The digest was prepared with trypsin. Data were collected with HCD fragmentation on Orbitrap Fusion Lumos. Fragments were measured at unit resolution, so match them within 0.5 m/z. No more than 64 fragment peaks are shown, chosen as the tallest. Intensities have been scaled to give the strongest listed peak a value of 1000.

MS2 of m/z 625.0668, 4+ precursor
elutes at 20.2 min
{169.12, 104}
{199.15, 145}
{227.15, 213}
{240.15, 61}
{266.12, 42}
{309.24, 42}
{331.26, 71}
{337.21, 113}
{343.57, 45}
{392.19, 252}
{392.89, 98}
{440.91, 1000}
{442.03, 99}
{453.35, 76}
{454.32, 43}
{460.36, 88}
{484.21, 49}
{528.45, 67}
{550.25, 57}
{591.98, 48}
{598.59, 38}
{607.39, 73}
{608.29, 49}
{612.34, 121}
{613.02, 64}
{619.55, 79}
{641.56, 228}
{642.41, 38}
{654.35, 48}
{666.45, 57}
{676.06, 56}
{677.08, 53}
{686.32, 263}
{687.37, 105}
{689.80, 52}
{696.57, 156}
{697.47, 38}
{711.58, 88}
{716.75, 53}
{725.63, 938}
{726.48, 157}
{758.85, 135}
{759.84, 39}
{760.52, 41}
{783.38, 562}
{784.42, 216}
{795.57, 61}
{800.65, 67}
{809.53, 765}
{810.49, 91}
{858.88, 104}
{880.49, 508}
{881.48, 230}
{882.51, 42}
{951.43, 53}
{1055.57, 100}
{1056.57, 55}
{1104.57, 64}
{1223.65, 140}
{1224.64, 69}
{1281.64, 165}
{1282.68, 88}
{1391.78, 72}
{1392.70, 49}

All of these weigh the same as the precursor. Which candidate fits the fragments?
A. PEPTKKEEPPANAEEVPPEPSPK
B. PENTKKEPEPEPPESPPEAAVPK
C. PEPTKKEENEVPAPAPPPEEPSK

C (PEPTKKEENEVPAPAPPPEEPSK). The matched b and y ions number 9 for A, 8 for B and 19 for C.

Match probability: 99%
Fragment assignments: a2 = 199.15 | b2 = 227.15 | y3 = 331.26 | y7^2+ = 392.19 | y8^2+ = 440.91 | y4 or b12^3+ = 460.36 | b10^2+ = 591.98 | b11^2+ = 641.56 | y6 = 686.32 | y6 isotope = 687.37 | b12^2+ = 689.80 | b13^2+ or y20^3+ = 725.63 | y7 = 783.38 | y7 isotope = 784.42 | b15^2+ = 809.53 | y8 = 880.49 | y8 isotope = 881.48 | y9 = 951.43 | b11 = 1281.64 | b11 isotope = 1282.68